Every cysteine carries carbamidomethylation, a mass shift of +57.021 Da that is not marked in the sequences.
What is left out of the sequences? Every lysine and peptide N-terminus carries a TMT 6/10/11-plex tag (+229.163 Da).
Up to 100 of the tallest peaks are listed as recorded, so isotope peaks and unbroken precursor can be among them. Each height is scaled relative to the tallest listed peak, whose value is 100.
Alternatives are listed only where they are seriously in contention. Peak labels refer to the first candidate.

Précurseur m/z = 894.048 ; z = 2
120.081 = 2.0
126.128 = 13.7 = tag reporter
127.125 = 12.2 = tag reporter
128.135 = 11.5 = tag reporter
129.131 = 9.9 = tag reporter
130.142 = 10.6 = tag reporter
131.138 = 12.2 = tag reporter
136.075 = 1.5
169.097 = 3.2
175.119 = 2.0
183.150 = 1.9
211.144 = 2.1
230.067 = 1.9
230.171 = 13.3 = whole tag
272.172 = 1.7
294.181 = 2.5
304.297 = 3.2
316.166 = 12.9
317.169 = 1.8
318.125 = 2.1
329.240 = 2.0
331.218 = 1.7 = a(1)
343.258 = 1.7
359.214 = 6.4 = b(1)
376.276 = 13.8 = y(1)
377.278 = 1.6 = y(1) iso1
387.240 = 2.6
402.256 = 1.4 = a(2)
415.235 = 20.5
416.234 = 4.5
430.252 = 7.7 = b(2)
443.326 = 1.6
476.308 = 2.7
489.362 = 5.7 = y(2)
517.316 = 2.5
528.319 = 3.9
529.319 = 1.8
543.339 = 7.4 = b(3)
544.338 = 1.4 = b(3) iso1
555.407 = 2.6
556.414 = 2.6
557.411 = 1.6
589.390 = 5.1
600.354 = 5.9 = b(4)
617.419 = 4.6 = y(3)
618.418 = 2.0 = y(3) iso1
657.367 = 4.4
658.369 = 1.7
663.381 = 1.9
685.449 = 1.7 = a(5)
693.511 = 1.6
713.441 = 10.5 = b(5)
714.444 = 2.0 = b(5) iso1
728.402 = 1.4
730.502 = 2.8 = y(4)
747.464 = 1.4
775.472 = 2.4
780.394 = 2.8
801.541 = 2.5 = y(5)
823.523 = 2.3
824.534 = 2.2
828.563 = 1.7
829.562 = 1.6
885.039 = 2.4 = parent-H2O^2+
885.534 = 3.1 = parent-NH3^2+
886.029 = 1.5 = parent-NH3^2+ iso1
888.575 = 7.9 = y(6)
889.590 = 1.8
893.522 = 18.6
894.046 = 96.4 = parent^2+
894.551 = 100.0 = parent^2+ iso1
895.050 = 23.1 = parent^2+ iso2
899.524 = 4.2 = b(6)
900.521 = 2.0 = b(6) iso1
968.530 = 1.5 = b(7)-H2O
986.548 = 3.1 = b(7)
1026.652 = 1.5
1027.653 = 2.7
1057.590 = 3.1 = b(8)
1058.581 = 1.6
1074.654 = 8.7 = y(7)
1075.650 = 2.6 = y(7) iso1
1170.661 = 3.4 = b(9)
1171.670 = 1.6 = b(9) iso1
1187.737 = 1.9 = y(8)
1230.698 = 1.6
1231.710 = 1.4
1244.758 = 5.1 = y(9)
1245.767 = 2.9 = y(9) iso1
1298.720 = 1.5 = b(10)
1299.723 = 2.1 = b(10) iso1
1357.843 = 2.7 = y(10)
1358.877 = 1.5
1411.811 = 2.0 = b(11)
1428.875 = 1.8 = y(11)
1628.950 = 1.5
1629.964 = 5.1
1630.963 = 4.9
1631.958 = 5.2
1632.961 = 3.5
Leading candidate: EALGLWSALQLK
Match probability: 99%
Monoisotopic mass: 1786.0759 Da
Share of listed intensity explained: 72%
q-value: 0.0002
Observed mass: 1786.081 Da
Stretches of unproven order: none

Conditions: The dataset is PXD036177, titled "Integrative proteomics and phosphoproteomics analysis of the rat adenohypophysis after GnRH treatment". The specimen is from Rattus norvegicus. Recorded for this sample: material: adenohypophysis; multiplexed conditions: negative control and GnRH (gonadorelin) treated. Cleavage enzyme: trypsin. Note that the data were acquired on Q Exactive HF with HCD fragmentation.